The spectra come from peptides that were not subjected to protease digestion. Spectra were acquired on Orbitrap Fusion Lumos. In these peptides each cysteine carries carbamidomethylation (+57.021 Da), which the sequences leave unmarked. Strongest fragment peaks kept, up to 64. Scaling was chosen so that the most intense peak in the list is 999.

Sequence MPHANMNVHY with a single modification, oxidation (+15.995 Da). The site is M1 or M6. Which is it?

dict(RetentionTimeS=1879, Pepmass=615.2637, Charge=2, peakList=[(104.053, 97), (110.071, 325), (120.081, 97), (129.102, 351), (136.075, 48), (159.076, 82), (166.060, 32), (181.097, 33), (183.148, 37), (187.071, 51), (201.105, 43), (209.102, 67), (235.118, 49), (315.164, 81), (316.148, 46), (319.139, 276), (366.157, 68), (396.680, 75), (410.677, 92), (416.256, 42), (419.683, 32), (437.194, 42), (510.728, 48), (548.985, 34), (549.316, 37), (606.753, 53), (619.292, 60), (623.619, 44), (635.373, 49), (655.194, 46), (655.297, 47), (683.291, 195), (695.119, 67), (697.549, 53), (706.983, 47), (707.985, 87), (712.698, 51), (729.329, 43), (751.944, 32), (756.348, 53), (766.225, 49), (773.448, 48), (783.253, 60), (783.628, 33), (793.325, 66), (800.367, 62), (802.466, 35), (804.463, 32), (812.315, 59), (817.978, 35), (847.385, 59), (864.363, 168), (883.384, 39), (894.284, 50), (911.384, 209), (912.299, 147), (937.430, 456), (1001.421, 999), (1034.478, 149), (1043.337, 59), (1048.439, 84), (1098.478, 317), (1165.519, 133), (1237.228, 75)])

Checked against y7 at 864.363, y8 at 1001.421 and y9 at 1098.478: M6 fits, no fit for M1. The site is M6: MPHANM(ox)NVHY.

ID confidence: 99%
Peak identities: 104.053 = imm. M, 110.071 = imm. H, 136.075 = imm. Y, 201.105 = a2, 209.102 = int HA, 235.118 = int PH, 319.139 = y2, 366.157 = b3, 437.194 = b4, 606.753 = parent-NH3^2+, 729.329 = y6-CH4SO, 793.325 = y6, 800.367 = y7-CH4SO, 812.315 = b7, 847.385 = b8-CH4SO, 864.363 = y7, 883.384 = a8, 911.384 = b8, 1001.421 = y8, 1034.478 = y9-CH4SO, 1048.439 = b9, 1098.478 = y9